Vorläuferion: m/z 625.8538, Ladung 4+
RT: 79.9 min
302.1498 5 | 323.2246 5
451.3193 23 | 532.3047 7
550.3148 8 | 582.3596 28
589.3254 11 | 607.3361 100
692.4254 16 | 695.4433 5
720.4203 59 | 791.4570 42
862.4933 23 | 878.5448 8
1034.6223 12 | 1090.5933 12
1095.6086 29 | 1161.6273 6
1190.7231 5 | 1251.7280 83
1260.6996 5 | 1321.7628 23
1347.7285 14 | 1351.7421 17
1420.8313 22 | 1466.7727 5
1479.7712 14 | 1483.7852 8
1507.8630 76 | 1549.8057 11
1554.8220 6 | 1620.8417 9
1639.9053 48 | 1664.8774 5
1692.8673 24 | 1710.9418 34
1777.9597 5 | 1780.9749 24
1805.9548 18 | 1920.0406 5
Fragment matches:
451.32: y(1)
582.36: y(2)
695.44: y(3)
1034.62: y(6)
1190.72: y(7)
1321.76: y(8)
1420.83: y(9)
1507.86: y(10)
1780.97: y(13)
550.31: b(3)
607.34: b(4)
720.42: b(5)
791.46: b(6)
862.49: b(7)
1466.77: b(12)
1692.87: b(14)
1805.95: b(15)
532.30: b(3)-H2O
589.33: b(4)-H2O
1161.63: b(10)-H2O
692.43: a(5)
1664.88: a(14)
1777.96: a(15)
Call: (tmtpro)-SGTGIAAMSVMRPELIMK(tmtpro)
Estimated confidence: high, 99%
Elemental formula: C96[13C]14H192N24[15N]4O30S3 | Intensity explained: 64% | Bond coverage: 14 of 17 | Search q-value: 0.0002 | Protein match: V-type proton ATPase 16 kDa proteolipid subunit c (Atp6v0c, P63081) | Measured neutral mass: 2499.386 Da

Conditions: Biological source: Rattus norvegicus. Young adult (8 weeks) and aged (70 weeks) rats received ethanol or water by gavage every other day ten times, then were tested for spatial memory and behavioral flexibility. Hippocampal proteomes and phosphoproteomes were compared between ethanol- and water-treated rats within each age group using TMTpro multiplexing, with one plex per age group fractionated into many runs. Sample details: material: hippocampus; time: young adult (8 weeks old at start); tmt mix: ethanol gavage and water gavage rats; fraction: 17. Proteins were subjected to digestion with trypsin. Spectra were acquired on Q Exactive HF.